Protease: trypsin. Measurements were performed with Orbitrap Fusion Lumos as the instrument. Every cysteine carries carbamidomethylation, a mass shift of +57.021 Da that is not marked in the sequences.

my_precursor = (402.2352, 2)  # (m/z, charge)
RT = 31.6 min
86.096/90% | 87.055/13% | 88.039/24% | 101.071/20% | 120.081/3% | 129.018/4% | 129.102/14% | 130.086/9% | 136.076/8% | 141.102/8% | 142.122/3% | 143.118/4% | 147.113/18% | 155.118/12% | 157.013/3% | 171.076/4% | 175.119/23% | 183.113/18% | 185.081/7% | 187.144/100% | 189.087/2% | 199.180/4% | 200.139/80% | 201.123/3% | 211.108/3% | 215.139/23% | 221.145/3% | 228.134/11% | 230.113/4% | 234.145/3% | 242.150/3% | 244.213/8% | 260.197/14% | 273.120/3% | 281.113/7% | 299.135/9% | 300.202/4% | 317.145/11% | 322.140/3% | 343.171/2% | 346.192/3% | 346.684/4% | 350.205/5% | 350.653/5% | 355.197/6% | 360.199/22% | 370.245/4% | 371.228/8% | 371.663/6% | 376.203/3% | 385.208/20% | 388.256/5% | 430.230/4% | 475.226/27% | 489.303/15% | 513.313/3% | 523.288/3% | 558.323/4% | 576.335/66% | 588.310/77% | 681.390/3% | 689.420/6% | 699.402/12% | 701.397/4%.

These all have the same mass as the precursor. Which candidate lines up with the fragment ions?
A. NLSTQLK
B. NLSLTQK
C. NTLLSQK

Option A: NLSTQLK. For the b and y ions, the match counts are 7 for A, 5 for B and 2 for C.

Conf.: almost certain
Fragment assignments:
86.10 → Imm-L/I
87.06 → a1+
101.07 → Imm-Q
129.10 → y1-H2O+
130.09 → y1-NH3+
147.11 → y1+
200.14 → a2+
211.11 → b2-NH3+
228.13 → b2+
260.20 → y2+
299.14 → int(STQ-H2O)
317.15 → int(STQ)
370.25 → y3-H2O+
371.23 → y3-NH3+
388.26 → y3+
430.23 → int(LSTQ)
489.30 → y4+
558.32 → y5-H2O+
576.34 → y5+
689.42 → y6+
Apparently also in the isolation window: TLIDNAR/2 at m/z 401.73, with y1+ 175.12, b2+ 215.14, y3+ 360.20, y4+ 475.23, y5+ 588.31, y6+ 701.40